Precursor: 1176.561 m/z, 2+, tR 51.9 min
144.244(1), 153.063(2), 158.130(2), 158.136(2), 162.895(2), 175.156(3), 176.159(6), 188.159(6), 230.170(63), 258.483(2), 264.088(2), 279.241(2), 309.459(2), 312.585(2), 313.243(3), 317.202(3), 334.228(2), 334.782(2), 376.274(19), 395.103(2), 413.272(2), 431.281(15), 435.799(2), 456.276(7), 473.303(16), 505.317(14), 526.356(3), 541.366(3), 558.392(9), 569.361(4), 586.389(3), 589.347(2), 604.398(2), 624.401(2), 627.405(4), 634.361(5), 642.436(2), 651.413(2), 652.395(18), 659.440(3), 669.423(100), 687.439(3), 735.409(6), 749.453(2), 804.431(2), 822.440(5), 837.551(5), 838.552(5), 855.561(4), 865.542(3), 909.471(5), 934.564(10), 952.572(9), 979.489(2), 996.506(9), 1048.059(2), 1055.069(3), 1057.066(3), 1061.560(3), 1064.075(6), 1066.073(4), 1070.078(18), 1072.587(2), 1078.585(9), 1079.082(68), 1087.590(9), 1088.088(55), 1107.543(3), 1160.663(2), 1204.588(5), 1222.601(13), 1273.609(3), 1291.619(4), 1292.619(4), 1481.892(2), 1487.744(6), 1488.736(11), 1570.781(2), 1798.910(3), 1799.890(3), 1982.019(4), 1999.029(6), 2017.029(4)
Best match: (tmt)-SRLT(ph)PVS(ph)PESSSTEEK(tmt)
Match probability: 0.98
Next best: -
Modifications: a TMT 6/10/11-plex tag on the N-terminus, phosphorylation on T4, phosphorylation on S7 and a TMT 6/10/11-plex tag on K16
Chemical formula: C87[13C]8H162N22[15N]2O40P2
Calculated monoisotopic mass: 2351.1064 Da
Backbone bonds with an ion: 11 of 15
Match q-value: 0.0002
Residues whose order the peaks leave open: T4-S7, P8-E9
Fragment ions: 669.423 is b4-H3PO4 | 230.170 is tag ion | 376.274 is y1 | 473.303 is b2 | 505.317 is y2 | 1222.601 is y9 | 558.392 is a3 | 996.506 is y7 | 456.276 is b2-NH3 | 1487.744 is y12-H3PO4 | 735.409 is y4 | 1204.588 is y9-H2O | 634.361 is y3 | 909.471 is y6 | 822.440 is y5 | 1292.619 is y10-H3PO4 M+1 | 1291.619 is y10-H3PO4 | 569.361 is b3-NH3 | 317.202 is b1 | 586.389 is b3 | 1107.543 is y8-H2O | 865.542 is b6-H3PO4 | 804.431 is y5-H2O

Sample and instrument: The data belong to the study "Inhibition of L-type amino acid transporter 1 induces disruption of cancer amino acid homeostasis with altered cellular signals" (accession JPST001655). Sampled organism(s): Homo sapiens. Sample details: material: biliary tract cancer cells; strain: KKU-100; time: 30 min; extract: Fe(III)-IMAC phosphopeptide enrichment. The digestion used trypsin. Source instrument: Q Exactive.